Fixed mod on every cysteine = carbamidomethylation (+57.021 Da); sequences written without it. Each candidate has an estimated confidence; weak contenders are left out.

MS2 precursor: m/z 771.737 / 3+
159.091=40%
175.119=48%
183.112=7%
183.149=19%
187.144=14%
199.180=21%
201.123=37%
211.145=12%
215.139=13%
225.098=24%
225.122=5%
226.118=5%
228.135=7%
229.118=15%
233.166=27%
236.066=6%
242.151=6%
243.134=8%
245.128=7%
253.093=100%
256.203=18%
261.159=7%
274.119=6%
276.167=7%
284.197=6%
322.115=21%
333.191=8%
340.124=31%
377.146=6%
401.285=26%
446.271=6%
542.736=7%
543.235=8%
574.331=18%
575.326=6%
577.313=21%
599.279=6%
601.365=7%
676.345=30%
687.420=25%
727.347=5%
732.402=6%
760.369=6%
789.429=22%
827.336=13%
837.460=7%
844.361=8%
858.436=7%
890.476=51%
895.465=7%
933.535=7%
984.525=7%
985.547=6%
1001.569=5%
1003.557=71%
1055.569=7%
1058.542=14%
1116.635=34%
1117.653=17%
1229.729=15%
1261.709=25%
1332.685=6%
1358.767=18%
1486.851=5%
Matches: {"DHSPDQFKELILTLCDLIR": 0.99}
Modifications: only the fixed ones; Elemental formula: C102H165N27O32S; Calculated mass: 2312.1835 Da; Share of listed intensity explained: 59%; Bond coverage: 12 of 18; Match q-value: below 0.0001; Order not shown by the fragments: D1-H2, P4-F7, C15-D16
Fragment annotation: 253.093 b2; 1003.557 y8; 890.476 y7; 175.119 y1; 201.123 internal-DL-CO; 1116.635 y9; 340.124 b3; 676.345 y5; 401.285 y3; 225.098 a2; 789.429 y6; 322.115 b3-H2O; 1358.767 y11; 229.118 internal-DL; 1229.729 y10; 187.144 internal-LT-CO; 215.139 internal-LT; 827.336 b7; 543.235 b9^2 M+1; 243.134 internal-EL; 542.736 b9^2; 985.547 y8-H2O; 599.279 b10^2; 1486.851 y12; 225.122 internal-EL-H2O

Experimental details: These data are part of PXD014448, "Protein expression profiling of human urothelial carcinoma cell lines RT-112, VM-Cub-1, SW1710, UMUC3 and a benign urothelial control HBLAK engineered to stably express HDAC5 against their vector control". Origin (species): Homo sapiens. The study examines how stable lentiviral overexpression of HDAC5 changes the proteome of four urothelial carcinoma cell lines (RT112, VM-Cub-1, SW1710, UM-UC-3), each compared with its vector-only control. A benign immortalized urothelial cell line (HBLAK) with vector only was included as a non-cancerous reference. Sample conditions: strain: HBLAK; material: cultured cells; genotype: empty vector control; health: benign urothelial; medium: CnT-Prime epithelial culture medium. The digesting enzyme was trypsin. Precursors were fragmented using HCD; instrument: Q Exactive.